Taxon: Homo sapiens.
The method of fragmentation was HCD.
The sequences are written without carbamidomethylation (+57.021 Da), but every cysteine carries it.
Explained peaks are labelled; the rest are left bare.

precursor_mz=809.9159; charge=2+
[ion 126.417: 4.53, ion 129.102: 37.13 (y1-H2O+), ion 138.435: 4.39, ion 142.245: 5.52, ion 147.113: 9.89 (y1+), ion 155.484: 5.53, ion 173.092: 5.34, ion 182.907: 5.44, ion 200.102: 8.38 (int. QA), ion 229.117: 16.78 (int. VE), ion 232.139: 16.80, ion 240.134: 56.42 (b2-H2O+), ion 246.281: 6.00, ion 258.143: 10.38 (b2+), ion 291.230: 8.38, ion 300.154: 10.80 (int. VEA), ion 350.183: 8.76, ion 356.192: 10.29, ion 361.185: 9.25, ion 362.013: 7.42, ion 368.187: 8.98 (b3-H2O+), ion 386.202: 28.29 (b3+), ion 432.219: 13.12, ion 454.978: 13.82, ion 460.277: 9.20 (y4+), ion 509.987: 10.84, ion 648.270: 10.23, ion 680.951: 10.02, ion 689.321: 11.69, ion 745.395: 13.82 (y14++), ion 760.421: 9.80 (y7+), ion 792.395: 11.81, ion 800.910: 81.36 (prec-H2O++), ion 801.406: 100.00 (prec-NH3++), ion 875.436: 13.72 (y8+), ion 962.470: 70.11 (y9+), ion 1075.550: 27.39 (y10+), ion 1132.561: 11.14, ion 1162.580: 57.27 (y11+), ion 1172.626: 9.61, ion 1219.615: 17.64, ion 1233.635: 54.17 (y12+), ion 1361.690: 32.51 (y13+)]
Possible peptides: {"(ac)-SKQASLSDSNVEALK": "almost certain, 99%"}
Formula: C67H115N19O27; Monoisotopic mass: 1617.8210 Da; Bond coverage: 10 of 14; Organism: Homo sapiens; Neutral mass: 1617.817 Da; Order taken from the database: S9-V11, E12-L14